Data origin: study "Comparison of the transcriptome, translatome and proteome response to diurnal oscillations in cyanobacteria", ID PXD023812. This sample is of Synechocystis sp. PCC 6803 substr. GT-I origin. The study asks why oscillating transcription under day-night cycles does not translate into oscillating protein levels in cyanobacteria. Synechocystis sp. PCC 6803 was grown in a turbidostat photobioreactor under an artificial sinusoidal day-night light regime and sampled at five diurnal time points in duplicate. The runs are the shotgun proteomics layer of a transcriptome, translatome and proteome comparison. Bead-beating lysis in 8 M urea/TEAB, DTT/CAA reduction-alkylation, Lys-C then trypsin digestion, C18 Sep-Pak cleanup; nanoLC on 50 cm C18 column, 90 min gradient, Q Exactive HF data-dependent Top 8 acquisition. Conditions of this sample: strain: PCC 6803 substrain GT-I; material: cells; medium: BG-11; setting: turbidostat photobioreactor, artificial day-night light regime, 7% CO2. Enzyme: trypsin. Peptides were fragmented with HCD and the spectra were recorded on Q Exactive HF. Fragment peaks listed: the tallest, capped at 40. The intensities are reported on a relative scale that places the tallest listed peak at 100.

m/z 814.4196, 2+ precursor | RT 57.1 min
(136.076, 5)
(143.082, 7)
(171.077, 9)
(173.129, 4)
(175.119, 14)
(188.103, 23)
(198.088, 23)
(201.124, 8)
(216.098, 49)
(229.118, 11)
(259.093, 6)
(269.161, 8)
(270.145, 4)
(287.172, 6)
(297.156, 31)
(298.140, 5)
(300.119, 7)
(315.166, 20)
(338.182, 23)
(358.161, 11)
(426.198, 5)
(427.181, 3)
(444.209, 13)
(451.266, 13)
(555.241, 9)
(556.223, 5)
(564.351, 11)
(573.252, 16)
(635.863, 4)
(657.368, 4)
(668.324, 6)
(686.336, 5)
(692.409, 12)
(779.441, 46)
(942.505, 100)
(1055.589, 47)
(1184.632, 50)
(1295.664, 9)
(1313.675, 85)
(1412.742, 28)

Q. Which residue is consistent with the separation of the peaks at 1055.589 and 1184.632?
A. Subtraction gives 129.043, which matches the residue mass of glutamate (E) (129.043).

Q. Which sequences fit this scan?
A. NTVEEIYSQLIYR - 0.99

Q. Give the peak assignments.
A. y1 = 175.119; y2 = 338.182; y3 = 451.266; y4 = 564.351; y5 = 692.409; y6 = 779.441; y7 = 942.505; y8 = 1055.589; y9 = 1184.632; y10 = 1313.675; y11 = 1412.742; b2 = 216.098; b3 = 315.166; b4 = 444.209; b5 = 573.252; b6 = 686.336; y10-H2O = 1295.664; b2-H2O = 198.088; b3-H2O = 297.156; b3-NH3 = 298.140; b4-H2O = 426.198; b4-NH3 = 427.181; b5-H2O = 555.241; b5-NH3 = 556.223; b6-H2O = 668.324; a2 = 188.103; a3 = 287.172; internal TV-CO = 173.129; internal TV = 201.124; internal VE = 229.118; internal EE = 259.093; internal VEE = 358.161; Imm-Y = 136.076